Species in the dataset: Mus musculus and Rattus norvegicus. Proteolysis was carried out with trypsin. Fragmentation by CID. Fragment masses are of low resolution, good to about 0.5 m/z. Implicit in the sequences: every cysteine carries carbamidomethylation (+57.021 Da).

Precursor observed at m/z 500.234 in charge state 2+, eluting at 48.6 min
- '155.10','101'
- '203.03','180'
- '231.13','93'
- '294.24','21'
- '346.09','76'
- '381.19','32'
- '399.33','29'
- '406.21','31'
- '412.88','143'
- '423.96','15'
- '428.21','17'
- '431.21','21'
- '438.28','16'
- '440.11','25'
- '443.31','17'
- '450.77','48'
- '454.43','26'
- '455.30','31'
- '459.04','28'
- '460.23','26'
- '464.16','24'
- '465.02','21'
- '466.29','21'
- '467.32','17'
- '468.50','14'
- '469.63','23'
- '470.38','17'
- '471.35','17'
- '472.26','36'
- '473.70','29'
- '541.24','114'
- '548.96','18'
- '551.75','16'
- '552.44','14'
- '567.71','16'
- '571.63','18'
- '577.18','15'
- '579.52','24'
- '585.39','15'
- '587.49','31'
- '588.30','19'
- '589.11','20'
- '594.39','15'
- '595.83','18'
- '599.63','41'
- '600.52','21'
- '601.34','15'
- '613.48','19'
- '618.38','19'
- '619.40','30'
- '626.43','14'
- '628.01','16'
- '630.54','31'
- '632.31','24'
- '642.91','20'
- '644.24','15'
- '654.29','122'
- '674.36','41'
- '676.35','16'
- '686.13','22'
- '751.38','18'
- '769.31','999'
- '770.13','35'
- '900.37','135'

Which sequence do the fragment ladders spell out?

Neutral precursor mass: 998.453 Da, from m/z 500.234 at charge 2+.

The y series goes from the C-terminus, and its starting value is water plus a proton (19.018):
y? 381.19: +362.17 = an unassigned stretch
y? 541.24: +160.05 = C(+57.02)
y? 654.29: +113.05 = L/I
y? 769.31: +115.02 = D
y? 900.37: +131.06 = M
From the end of the y ladder to the whole peptide (MH+): 99.09 = V

b ladder, read from the N-terminal end, beginning with a proton (1.007):
b2 231.13: +230.12 = a gap that could be D + D, or E + T, or M + V
b3 346.09: +114.96 = D

So far the sequence reads VMDLC(362.17 Da), with masses in place of the unread parts. L stands for leucine or isoleucine, which have the same mass.

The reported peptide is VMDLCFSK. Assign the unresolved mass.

FSK weighs 362.195, for the gap of 362.17.
Whole peptide: calculated 998.457 Da, measured 998.453.

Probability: 0.99
Ion assignments: y6 = 769.31; a2 = 203.03; y7 = 900.37; y5 = 654.29; y4 = 541.24; b2 = 231.13; b3 = 346.09; y7++ = 450.77; y6 M+1 = 770.13; y3 = 381.19; a4 = 431.21